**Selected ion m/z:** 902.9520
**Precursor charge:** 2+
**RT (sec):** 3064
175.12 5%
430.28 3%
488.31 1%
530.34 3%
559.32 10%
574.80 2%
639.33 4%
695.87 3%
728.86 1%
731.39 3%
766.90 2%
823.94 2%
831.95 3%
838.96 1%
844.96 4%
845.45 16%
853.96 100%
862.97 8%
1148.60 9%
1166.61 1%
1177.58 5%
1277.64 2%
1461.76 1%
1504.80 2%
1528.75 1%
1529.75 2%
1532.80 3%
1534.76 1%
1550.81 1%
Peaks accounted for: 175.12: y1 +R, 430.28: y4 +LAA, 559.32: y5 +E, 1177.58: y11, 530.34: b2-H3PO4, 1148.60: b8-H3PO4, 574.80: b8-H3PO4 2+, 1277.64: b9-H3PO4, 639.33: b9-H3PO4 2+, 695.87: b10-H3PO4 2+, 1461.76: b11-H3PO4, 731.39: b11-H3PO4 2+, 1532.80: b12-H3PO4, 766.90: b12-H3PO4 2+, 853.96: p-H3PO4 2+
Call: (tmtpro)-S(ph)RPTSFADELAAR
Confidence in the match: high
PTMs: a TMTpro tag on the N-terminus and phosphorylation on S1
Monoisotopic mass: 1803.8841 Da
Backbone bonds with an ion: 4 of 12
Residues the ladder does not order: S1-R2, P3-D8, L10-A12

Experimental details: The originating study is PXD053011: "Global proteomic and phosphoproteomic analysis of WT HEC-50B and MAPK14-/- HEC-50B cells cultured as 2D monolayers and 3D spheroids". Material from Homo sapiens was analysed. The sample: strain: HEC-50B; material: cells; time: 12 days culture; extract: phosphopeptides (Fe-NTA enrichment); mixed conditions: wild type and MAPK14 knockout, 2D monolayer and 3D spheroid; fraction: 1. enzyme=trypsin. Note that the data were acquired on Orbitrap Exploris 480 with HCD fragmentation.